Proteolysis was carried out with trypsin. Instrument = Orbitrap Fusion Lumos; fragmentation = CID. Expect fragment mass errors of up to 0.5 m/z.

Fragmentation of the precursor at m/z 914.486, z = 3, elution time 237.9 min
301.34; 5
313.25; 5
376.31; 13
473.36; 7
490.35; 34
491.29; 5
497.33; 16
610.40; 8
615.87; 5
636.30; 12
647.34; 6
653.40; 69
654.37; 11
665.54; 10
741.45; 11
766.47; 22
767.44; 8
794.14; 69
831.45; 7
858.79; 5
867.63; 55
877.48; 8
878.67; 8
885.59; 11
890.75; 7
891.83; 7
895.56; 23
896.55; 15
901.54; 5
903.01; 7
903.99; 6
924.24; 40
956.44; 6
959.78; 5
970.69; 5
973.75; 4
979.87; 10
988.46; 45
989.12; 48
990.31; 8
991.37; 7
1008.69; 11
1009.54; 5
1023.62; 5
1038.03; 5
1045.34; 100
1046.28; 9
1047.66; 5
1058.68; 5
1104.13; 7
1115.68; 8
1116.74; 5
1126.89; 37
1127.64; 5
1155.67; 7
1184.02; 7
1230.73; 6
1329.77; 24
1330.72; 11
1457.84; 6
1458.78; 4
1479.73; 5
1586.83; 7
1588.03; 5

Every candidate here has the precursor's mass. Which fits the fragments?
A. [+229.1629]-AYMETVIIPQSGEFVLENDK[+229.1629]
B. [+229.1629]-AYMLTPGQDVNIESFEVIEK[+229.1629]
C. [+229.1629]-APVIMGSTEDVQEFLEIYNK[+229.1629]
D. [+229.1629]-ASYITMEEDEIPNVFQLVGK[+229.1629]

C fits best.

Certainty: very strong, 99%
Assignments: 376.31: y1, 490.35: y2, 653.40: y3, 766.47: y4, 895.56: y5, 1008.69: y6, 1155.67: y7, 878.67: y12++, 301.34: b1, 497.33: b3, 610.40: b4, 741.45: b5, 885.59: b7, 1115.68: b9, 1230.73: b10, 615.87: b10++, 1329.77: b11, 665.54: b11++, 1457.84: b12, 1586.83: b13, 794.14: b13++, 867.63: b14++, 924.24: b15++, 988.46: b16++, 1045.34: b17++, 1126.89: b18++, 473.36: y2-NH3, 636.30: y3-NH3, 877.48: y5-H2O, 491.29: y2 isotope, 654.37: y3 isotope, 767.44: y4 isotope, 896.55: y5 isotope, 1009.54: y6 isotope, 1116.74: b9 isotope, 1330.72: b11 isotope, 1458.78: b12 isotope, 1588.03: b13 isotope